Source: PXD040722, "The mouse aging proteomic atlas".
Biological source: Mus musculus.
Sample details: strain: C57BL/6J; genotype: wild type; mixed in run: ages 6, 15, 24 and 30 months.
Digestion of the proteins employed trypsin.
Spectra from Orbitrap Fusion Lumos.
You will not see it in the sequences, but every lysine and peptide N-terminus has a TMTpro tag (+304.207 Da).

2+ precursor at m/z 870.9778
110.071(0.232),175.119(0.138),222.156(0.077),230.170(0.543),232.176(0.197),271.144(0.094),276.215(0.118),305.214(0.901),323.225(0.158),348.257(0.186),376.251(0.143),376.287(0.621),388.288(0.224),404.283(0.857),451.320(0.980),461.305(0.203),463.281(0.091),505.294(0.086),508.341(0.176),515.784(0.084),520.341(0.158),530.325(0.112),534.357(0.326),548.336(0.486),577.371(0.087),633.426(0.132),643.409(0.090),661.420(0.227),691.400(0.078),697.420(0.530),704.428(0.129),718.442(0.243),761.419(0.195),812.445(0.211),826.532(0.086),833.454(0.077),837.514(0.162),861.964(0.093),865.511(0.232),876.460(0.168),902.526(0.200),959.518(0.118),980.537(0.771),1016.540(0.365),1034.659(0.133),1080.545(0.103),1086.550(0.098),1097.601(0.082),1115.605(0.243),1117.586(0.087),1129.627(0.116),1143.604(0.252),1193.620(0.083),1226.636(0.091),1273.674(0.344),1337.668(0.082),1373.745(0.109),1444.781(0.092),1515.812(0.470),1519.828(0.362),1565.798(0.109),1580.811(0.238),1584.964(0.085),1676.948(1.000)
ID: VGSIGFDYM(ox)K 99%
PTMs: oxidation on M9; Molecular formula: C67[13C]14H127N13[15N]4O22S; Intensity explained: 60%; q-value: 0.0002; Observed mass: 1739.941 Da
Matched peaks:
451.320: y1
305.214: tag ion
404.283: b1
980.537: b7
376.287: a1
697.420: y3-64
548.336: b3
1016.540: y6-64
1273.674: y9-64
534.357: y2-64
1143.604: b8
718.442: b5
1115.605: a8
865.511: b6
661.420: b4
812.445: y4-64
461.305: b2
761.419: y3
837.514: a6
520.341: a3
633.426: a4
959.518: y5-64
1129.627: y7-64
530.325: b3-18
1080.545: y6
861.964: prec-18^2
1226.636: b9-64
643.409: b4-18
1193.620: y7
1337.668: y9